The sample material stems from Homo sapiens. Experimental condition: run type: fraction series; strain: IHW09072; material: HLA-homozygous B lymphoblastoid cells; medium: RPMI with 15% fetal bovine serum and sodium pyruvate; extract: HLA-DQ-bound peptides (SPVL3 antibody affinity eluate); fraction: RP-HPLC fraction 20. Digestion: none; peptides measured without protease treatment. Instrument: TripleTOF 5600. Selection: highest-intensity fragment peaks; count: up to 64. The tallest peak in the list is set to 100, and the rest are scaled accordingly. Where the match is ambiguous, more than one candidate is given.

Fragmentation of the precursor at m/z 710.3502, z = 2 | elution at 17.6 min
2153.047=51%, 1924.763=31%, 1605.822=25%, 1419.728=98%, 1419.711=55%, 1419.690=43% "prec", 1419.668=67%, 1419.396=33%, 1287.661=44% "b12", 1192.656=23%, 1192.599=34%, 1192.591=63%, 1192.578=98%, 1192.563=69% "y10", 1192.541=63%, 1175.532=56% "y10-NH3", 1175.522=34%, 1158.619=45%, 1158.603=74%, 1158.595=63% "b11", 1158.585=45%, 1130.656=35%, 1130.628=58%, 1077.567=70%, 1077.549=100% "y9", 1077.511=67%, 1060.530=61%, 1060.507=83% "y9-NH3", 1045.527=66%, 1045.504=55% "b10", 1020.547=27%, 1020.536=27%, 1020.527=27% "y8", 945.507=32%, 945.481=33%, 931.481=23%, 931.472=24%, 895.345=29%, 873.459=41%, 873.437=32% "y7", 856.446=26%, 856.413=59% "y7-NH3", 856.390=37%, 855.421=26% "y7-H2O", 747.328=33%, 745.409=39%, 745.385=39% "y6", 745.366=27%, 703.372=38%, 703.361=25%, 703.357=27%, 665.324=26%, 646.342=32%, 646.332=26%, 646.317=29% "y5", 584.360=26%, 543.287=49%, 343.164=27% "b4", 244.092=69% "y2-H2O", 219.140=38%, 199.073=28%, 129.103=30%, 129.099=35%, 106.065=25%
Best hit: AGVDGFQVRDIEN (99%)
Molecular formula: C60H94N18O22
Monoisotopic mass: 1418.6790 Da
Error: +4.8 ppm
Intensity explained: 29%
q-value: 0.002
Observed mass: 1418.686 Da
Order taken from the database: A1-V3, R9-D10